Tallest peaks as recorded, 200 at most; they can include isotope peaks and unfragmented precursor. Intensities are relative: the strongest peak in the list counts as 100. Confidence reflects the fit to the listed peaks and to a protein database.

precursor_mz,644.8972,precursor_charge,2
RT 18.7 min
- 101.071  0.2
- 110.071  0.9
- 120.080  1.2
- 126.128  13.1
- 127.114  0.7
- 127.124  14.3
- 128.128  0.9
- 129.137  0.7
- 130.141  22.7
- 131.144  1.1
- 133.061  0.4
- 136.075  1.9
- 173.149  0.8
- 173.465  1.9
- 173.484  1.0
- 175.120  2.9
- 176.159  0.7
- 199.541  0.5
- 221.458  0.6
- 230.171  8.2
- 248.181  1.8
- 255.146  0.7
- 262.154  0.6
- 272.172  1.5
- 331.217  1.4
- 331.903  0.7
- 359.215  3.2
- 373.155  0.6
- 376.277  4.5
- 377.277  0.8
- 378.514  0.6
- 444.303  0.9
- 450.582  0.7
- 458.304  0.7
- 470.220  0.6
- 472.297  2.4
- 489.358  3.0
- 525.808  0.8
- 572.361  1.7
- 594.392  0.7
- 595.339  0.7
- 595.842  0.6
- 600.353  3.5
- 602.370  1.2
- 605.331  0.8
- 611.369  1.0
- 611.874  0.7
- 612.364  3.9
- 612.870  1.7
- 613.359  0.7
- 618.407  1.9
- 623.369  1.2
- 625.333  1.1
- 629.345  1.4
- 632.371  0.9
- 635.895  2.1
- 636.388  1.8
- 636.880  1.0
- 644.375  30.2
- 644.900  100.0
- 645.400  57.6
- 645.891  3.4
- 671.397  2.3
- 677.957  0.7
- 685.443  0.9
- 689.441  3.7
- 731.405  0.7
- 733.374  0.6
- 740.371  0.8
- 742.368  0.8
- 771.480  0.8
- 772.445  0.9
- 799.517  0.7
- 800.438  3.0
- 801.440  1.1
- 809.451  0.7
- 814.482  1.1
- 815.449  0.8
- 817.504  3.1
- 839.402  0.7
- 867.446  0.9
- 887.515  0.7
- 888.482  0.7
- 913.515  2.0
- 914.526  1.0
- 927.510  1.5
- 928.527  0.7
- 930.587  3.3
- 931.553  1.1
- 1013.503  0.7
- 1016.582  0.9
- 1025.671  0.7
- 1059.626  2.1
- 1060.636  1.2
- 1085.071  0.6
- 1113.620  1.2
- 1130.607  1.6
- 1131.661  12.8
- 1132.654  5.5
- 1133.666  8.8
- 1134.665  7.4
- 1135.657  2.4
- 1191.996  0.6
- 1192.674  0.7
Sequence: [+229.1629]-ELQAELK[+229.1629] (near certain)
Modifications: a TMT 6/10/11-plex tag on the N-terminus and a TMT 6/10/11-plex tag on K7 | Observed mass: 1287.780 Da | Stretches of unproven order: none
Peak identities: 101.071 = imm Q, 126.128 = reporter ion, 127.124 = reporter ion, 128.128 = reporter ion, 129.137 = reporter ion, 130.141 = reporter ion, 131.144 = reporter ion, 230.171 = intact tag, 331.217 = a(1), 359.215 = b(1), 376.277 = y(1), 377.277 = y(1) isotope, 444.303 = a(2), 472.297 = b(2), 489.358 = y(2), 572.361 = a(3), 600.353 = b(3), 618.407 = y(3), 635.895 = p-H2O 2+, 636.388 = p-NH3 2+, 644.900 = p 2+, 645.400 = p 2+ isotope, 671.397 = b(4), 689.441 = y(4), 772.445 = a(5), 800.438 = b(5), 801.440 = b(5) isotope, 817.504 = y(5), 913.515 = b(6), 914.526 = b(6) isotope, 930.587 = y(6)

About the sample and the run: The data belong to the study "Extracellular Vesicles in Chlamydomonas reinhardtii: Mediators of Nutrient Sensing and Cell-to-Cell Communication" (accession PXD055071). The sample material stems from Chlamydomonas reinhardtii. The study examines extracellular vesicles released by the green microalga Chlamydomonas reinhardtii at different growth stages and under nitrogen depletion. EV proteomes were compared across logarithmic growth, nitrogen depletion and plateau (stationary) stage cultures, each in triplicate. Conditions of this sample: material: extracellular vesicles from culture medium. Digestion was done with trypsin. Instrument: Orbitrap Fusion (fragmentation by HCD).